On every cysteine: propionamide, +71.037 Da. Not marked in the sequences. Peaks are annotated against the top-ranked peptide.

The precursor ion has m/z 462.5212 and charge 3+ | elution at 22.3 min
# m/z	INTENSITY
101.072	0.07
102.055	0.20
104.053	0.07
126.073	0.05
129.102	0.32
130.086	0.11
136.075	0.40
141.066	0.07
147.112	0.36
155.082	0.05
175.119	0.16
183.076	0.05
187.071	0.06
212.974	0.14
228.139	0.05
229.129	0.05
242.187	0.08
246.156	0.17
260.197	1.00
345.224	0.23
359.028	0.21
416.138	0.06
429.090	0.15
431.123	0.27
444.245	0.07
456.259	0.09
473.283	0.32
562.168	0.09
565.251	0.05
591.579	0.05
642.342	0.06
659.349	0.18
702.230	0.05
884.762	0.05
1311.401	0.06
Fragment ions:
ion	m/z
y1	175.119
y2	246.156
y3	345.224
y4	473.283
y6	659.349
b2	187.071
y2-NH3	229.129
y4-NH3	456.259
b4-H2O	431.123
b5-H2O	562.168
a1	102.055
immonium Q	101.072
immonium M	104.053
Matches:
  EGDM(ox)MM(ox)GEQVAR (prob. 80%)
  EGDM(ox)M(ox)MGEQVAR (prob. 15%)
Too few site-determining ions to place the modification firmly.
From protein: Prostaglandin reductase 1 (PTGR1, Q3SZJ4) | Position in protein: 59-70 | Protein's organism: Bos taurus | Measured neutral mass: 1384.542 Da

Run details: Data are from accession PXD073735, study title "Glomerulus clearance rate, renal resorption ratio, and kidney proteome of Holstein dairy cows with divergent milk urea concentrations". This one is from Bos taurus. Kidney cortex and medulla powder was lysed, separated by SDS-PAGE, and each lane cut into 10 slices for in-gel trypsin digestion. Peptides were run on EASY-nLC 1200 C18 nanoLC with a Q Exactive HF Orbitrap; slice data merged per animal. Experimental condition: strain: German Holstein; material: kidney cortex and medulla; medium: total mixed ration, 15% crude protein. Digest: trypsin. Spectra were acquired on Q Exactive HF.